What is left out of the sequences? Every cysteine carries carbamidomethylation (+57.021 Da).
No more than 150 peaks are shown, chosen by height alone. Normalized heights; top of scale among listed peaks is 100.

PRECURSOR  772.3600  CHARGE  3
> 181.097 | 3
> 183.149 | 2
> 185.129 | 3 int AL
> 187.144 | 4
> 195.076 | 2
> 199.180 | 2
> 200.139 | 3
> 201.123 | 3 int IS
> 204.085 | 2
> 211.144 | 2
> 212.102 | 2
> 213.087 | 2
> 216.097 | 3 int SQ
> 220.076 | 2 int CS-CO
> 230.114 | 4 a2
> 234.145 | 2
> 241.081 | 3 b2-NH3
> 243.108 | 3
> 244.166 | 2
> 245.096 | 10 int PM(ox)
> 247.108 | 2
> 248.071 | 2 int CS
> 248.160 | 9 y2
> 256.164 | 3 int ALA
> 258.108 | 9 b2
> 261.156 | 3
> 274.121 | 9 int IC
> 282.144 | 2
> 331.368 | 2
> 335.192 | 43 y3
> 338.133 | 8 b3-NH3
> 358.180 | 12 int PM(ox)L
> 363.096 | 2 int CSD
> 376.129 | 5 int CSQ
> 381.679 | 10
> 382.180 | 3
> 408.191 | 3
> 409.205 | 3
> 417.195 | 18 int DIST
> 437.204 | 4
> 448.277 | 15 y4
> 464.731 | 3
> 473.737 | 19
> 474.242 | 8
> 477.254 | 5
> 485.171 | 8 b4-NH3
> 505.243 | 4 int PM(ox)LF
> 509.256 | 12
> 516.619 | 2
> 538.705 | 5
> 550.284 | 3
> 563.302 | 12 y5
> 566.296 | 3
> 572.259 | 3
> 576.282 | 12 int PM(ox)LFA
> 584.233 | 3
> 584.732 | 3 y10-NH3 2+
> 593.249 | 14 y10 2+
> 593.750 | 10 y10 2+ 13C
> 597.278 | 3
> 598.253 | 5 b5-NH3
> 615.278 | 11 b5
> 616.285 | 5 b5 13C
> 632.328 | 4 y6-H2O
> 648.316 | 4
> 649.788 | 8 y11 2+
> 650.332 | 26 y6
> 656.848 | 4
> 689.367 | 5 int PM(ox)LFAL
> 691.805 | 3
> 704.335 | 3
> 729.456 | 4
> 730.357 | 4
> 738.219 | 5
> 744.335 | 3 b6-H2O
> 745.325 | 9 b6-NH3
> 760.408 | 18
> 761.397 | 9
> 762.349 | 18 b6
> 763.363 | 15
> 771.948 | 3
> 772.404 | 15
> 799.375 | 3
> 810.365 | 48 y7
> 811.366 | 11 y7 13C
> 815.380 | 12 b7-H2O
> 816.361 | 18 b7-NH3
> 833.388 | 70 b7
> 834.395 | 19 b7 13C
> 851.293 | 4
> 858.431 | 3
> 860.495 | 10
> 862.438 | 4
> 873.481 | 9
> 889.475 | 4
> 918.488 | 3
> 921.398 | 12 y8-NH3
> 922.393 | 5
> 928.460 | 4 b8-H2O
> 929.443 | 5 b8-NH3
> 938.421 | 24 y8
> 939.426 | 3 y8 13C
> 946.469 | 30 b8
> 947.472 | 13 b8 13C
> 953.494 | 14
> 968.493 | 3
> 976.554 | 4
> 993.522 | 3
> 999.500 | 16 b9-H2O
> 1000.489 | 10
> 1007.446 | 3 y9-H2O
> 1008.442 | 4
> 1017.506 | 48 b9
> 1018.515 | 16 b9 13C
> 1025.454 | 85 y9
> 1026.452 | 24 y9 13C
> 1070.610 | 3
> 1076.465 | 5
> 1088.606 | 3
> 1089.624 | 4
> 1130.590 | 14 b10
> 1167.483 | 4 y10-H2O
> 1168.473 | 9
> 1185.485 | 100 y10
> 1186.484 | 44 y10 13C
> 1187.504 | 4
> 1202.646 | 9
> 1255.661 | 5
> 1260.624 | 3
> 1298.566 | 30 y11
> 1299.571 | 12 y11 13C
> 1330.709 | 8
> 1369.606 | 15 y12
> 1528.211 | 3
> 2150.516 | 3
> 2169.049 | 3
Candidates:
* QEPM(ox)LFALAICSQCSDISTK: near certain
Error: -2.7 ppm | Intensity explained: 73% | Bonds covered: 15 of 19 | Taxon: Homo sapiens | Measured neutral mass: 2314.058 Da | Residues whose order the peaks leave open: Q1-E2, P3-L5, T19-K20

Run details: Sample organism: Homo sapiens. Enzymatic digestion was performed using trypsin. Tandem mass spectra were obtained by HCD.